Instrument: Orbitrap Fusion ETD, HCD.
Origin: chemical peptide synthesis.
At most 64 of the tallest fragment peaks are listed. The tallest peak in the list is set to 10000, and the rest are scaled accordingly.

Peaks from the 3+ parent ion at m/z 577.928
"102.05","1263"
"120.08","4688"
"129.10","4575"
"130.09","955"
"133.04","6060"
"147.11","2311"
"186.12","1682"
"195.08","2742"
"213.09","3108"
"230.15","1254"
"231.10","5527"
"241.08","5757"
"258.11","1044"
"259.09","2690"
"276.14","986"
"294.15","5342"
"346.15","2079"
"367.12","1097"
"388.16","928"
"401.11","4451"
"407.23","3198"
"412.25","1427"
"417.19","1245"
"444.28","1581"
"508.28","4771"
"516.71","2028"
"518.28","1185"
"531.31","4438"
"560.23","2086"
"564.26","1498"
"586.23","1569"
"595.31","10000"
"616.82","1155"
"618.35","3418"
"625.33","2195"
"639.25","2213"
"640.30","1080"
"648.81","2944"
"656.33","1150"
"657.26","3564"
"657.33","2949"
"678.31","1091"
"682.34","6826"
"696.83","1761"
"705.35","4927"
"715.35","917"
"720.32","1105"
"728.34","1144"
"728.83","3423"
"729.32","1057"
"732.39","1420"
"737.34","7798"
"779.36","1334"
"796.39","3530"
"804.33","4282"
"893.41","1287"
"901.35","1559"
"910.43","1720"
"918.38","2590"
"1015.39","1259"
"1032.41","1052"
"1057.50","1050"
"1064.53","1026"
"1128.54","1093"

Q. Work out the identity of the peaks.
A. y1 147.11 | y2 294.15 | y3 407.23 | y4 508.28 | y5 595.31 | y6 682.34 | y7 796.39 | y8 910.43 | y9 1057.50 | y10 1128.54 | y12²⁺ 657.33 | y13²⁺ 737.34 | b2 259.09 | y1-H2O 129.10 | y1-NH3 130.09 | y2-CH4SO 230.15 | y2-H2O 276.14 | y4-CH4SO 444.28 | y5-CH4SO 531.31 | y6-CH4SO 618.35 | y7-CH4SO 732.39 | y7-NH3 779.36 | y8-NH3 893.41 | y10-CH4SO 1064.53 | y12-CH4SO²⁺ 625.33 | y12-NH3²⁺ 648.81 | y13-CH4SO²⁺ 705.35 | y13-H2O²⁺ 728.34 | y13-NH3²⁺ 728.83 | b2-H2O 241.08 | b3-H2O 401.11 | b5-H2O 586.23 | b6-H2O 657.26 | b7-H2O 804.33 | b8-H2O 918.38 | b9-H2O 1032.41 | b9-H2O²⁺ 516.71 | b10-H2O²⁺ 560.23 | a1 102.05 | a2 231.10 | int GK 186.12 | int C(cam)GK 346.15 | int C(cam)GKA 417.19 | imm(F) 120.08 | imm(C(cam)) 133.04 | y13-NH3²⁺ M+1 729.32

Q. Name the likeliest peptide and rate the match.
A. EEC(cam)GKAFNNSSTLM(ox)K (99%)

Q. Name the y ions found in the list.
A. y1, y2, y3, y4, y5, y6, y7, y8, y9, y10, y12 and y13.

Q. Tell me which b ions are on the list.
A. b2.